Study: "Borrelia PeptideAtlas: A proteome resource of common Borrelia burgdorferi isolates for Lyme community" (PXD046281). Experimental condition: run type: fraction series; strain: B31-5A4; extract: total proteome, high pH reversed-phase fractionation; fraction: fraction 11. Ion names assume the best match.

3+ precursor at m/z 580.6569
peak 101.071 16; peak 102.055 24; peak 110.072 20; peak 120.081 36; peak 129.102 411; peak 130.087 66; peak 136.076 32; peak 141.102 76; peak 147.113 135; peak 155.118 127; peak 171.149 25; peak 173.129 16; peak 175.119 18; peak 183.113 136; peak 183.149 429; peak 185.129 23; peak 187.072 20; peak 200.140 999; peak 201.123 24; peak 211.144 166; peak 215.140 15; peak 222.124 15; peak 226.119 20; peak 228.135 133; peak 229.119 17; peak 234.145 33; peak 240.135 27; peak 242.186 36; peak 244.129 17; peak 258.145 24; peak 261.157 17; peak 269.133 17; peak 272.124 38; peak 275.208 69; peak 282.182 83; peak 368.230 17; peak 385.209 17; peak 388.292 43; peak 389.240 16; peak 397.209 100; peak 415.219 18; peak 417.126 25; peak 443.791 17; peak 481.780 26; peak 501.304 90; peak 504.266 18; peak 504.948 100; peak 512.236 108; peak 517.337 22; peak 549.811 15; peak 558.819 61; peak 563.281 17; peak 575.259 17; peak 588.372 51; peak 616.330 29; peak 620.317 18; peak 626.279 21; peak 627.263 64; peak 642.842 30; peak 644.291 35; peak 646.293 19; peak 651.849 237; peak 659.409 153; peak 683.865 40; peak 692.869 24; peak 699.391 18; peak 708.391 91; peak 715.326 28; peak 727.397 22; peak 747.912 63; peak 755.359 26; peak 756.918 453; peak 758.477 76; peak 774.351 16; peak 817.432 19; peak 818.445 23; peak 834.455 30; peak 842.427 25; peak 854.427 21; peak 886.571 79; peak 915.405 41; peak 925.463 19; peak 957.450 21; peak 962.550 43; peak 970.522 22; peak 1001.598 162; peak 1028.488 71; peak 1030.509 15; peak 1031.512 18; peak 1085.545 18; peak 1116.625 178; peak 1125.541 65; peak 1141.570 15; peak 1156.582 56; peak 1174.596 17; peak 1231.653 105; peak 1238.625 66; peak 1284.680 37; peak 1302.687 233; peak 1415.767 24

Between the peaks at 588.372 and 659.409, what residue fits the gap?
The difference is 71.037, which corresponds to alanine (A), residue mass 71.037.

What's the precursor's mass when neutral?
The calculation (m/z − 1.00728) × 3 returns 1738.949 Da.

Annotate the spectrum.
y1 +K = 147.113, y2 +K = 275.208, y3 +L = 388.292, y4 +E = 517.337, y5 +A = 588.372, y6 +A = 659.409, y7 +V = 758.477, y8 +K = 886.571, y8++ = 443.791, y9 +D = 1001.598, y9++ = 501.304, y10 +N[Deamidated] = 1116.625, y10++ = 558.819, y11 +D = 1231.653, y11++ = 616.330, y12 +A = 1302.687, y12++ = 651.849, y13 +I = 1415.767, y13++ = 708.391, y14++ +P = 756.918, y14+++ = 504.948, b2 +NI = 228.135, y1-H2O = 129.102, y1-NH3 = 130.087, y10-H2O++ = 549.811, y12-H2O = 1284.680, y12-H2O++ = 642.842, y13-H2O++ = 699.391, y14-H2O++ = 747.912, a2 = 200.140, internal IP-CO = 183.149, internal IA = 185.129, internal AD = 187.072, internal IP = 211.144, internal LK = 242.186, internal DK = 244.129, internal AAE = 272.124, internal PIA = 282.182, internal AAEL = 385.209, internal PIAD = 397.209, internal ADN[Deamidated]D = 417.126, internal PIADN[Deamidated] = 512.236, internal PIADN[Deamidated]D = 627.263, immonium E = 102.055

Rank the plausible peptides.
1. NIPIADN[Deamidated]DKVAAELKK | 0.99